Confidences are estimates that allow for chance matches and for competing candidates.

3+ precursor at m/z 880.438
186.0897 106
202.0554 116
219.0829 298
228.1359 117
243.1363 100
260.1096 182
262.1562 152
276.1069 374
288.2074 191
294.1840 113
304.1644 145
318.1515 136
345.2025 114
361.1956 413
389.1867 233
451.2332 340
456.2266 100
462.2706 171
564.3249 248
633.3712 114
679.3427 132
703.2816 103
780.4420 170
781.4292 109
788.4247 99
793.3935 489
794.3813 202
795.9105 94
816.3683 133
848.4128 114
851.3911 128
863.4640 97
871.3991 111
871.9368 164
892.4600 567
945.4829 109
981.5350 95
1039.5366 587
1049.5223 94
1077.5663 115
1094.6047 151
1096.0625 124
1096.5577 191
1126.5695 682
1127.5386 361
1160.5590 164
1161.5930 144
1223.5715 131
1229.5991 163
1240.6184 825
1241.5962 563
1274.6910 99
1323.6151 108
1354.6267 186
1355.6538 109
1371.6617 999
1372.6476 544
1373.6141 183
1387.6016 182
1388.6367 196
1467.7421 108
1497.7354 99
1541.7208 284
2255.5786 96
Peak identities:
262.1562: y2
462.2706: y4
633.3712: y5
780.4420: y6
1094.6047: y9
1497.7354: y12
186.0897: b2
703.2816: b6
816.3683: b7
1077.5663: y9-NH3
Best candidate: GQC(+57.02)DLELINVC(+57.02)NENSLFK(+43.01)SLSR
Conf.: 40%
Other candidates: another sequence or form [60%]
Neutral mass: 2638.292 Da

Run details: Source organism: Homo sapiens. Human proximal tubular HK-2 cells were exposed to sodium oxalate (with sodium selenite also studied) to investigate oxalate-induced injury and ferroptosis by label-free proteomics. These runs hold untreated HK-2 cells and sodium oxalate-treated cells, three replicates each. Experimental condition: strain: HK-2; material: cells. The peptides come from proteins digested with trypsin. Recorded with HCD fragmentation (instrument: Q Exactive).